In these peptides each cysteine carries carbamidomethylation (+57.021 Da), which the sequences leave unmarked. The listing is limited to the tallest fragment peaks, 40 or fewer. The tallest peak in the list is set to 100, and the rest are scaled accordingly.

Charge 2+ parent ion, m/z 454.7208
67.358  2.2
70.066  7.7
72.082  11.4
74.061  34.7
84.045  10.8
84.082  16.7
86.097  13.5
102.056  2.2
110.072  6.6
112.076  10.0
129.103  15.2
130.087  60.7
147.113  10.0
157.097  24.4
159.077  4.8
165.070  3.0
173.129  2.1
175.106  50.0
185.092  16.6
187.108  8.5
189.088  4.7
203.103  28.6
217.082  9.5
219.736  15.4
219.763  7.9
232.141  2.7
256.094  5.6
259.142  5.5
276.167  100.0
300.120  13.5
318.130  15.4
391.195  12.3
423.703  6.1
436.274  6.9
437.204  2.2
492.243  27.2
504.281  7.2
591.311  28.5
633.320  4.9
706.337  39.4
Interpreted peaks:
y2: 276.167
y3: 391.195
y4: 492.243
y5: 591.311
y6: 706.337
b2: 203.103
b3: 318.130
y2-NH3: 259.142
b2-H2O: 185.092
b3-H2O: 300.120
a1: 74.061
a2: 175.106
TD-CO internal: 189.088
TD internal: 217.082
imm(V): 72.082
Peptide matches: {"TTDVTDTR": 0.99}
Theoretical neutral mass: 907.4247 Da
Intensity explained: 61%
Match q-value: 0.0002
Protein: ATP-dependent RNA helicase me31b (me31B, P23128)
Position in protein: 49-56
Taxon: Drosophila melanogaster

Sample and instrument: Sample source (organism): Drosophila melanogaster. The sample: material: flight muscle. Peptides were generated by digestion with trypsin. Acquired on Q Exactive HF with HCD.